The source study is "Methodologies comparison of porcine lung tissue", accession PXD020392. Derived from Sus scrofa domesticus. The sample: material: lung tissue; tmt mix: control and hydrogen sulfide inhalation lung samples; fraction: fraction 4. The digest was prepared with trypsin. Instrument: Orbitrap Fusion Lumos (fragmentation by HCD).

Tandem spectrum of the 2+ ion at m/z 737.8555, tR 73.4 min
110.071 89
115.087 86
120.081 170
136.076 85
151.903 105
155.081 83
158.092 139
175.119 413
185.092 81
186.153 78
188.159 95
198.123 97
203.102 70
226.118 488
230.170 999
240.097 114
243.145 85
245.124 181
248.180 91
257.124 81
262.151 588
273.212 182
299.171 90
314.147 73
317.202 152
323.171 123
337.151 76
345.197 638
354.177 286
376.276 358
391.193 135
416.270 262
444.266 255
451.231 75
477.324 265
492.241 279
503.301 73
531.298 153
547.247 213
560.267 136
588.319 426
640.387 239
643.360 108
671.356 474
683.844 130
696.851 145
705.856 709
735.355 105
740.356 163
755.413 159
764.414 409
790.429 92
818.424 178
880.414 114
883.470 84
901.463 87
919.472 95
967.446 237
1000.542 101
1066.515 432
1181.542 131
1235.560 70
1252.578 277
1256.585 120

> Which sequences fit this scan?
(+229.16)-DVSGM(+15.99)FTTESR [almost certain, 99%]

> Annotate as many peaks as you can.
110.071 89 unassigned
115.087 86 unassigned
120.081 170 immonium F
136.076 85 unassigned
151.903 105 unassigned
155.081 83 unassigned
158.092 139 y1-NH3
175.119 413 y1
185.092 81 unassigned
186.153 78 unassigned
188.159 95 unassigned
198.123 97 unassigned
203.102 70 unassigned
226.118 488 unassigned
230.170 999 whole tag
240.097 114 unassigned
243.145 85 unassigned
245.124 181 y2-NH3
248.180 91 unassigned
257.124 81 unassigned
262.151 588 y2
273.212 182 unassigned
299.171 90 unassigned
314.147 73 unassigned
317.202 152 a1
323.171 123 unassigned
337.151 76 unassigned
345.197 638 b1
354.177 286 unassigned
376.276 358 unassigned
391.193 135 y3
416.270 262 a2
444.266 255 b2
451.231 75 unassigned
477.324 265 unassigned
492.241 279 y4
503.301 73 a3
531.298 153 b3
547.247 213 unassigned
560.267 136 unassigned
588.319 426 b4
640.387 239 unassigned
643.360 108 unassigned
671.356 474 b5-CH4SO
683.844 130 unassigned
696.851 145 unassigned
705.856 709 prec-CH4SO^2
735.355 105 b5
740.356 163 y6
755.413 159 unassigned
764.414 409 unassigned
790.429 92 unassigned
818.424 178 b6-CH4SO
880.414 114 y8-CH4SO
883.470 84 unassigned
901.463 87 unassigned
919.472 95 b7-CH4SO
967.446 237 y9-CH4SO
1000.542 101 unassigned
1066.515 432 b8-H2O
1181.542 131 unassigned
1235.560 70 unassigned
1252.578 277 unassigned
1256.585 120 unassigned

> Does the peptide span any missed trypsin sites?
No missed sites.

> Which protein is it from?
Cleavage and polyadenylation specificity factor subunit 1 (CPSF1, A0A8D1S2X4), residues 704 to 714; the same sequence is also encoded elsewhere (other genes: 5).

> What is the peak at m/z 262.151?
The peak at m/z 262.151 is assigned to y2, which represents the last 2 residues (SR), charge 1+.